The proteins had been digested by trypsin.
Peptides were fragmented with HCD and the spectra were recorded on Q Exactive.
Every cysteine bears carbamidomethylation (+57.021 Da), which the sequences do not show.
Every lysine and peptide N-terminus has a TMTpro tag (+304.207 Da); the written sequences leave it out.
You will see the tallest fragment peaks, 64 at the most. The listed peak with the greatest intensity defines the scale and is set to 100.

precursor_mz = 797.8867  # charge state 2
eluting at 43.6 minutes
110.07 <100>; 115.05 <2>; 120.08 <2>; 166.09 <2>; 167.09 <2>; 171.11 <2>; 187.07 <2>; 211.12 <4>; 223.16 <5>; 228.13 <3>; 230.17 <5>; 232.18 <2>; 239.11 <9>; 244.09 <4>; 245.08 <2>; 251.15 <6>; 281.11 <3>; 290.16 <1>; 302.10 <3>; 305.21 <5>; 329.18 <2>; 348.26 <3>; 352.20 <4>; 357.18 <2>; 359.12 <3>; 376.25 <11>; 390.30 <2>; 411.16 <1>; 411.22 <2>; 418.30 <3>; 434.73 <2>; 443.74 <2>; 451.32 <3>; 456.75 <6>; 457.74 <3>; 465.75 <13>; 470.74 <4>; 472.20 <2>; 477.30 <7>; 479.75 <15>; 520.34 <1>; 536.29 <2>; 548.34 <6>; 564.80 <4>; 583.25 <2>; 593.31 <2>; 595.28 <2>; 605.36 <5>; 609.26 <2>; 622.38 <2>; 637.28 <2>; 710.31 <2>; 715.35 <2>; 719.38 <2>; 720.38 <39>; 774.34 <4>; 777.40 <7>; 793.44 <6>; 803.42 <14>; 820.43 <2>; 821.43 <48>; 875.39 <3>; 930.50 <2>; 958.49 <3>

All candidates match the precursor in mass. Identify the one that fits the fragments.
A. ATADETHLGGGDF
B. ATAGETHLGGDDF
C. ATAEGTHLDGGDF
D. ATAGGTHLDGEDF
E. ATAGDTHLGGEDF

Option E: ATAGDTHLGGEDF.

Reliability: 0.99
Peak assignments: H immonium at 110.07 | int(GG) at 115.05 | F immonium at 120.08 | y1 at 166.09 | int(LG) at 171.11 | int(GE) at 187.07 | int(TH-CO) at 211.12 | int(HL-CO) at 223.16 | int(LGG) at 228.13 | int(TH) at 239.11 | int(AGD) at 244.09 | int(ED) at 245.08 | int(HL) at 251.15 | y2 at 281.11 | int(GED) at 302.10 | cleaved tag at 305.21 | a1 at 348.26 | int(THL) at 352.20 | int(LGGE) at 357.18 | int(GGED) at 359.12 | b1 at 376.25 | int(GDTH) at 411.16 | b7-H2O(2+) at 470.74 | b2 at 477.30 | b7(2+) at 479.75 | a3 at 520.34 | b8(2+) at 536.29 | b3 at 548.34 | b9(2+) at 564.80 | b10(2+) at 593.31 | b4 at 605.36 | y6 at 637.28 | b12(2+) at 715.35 | b5 at 720.38 | y7 at 774.34 | a6 at 793.44 | b6-H2O at 803.42 | b6 at 821.43 | y8 at 875.39 | a7 at 930.50 | b7 at 958.49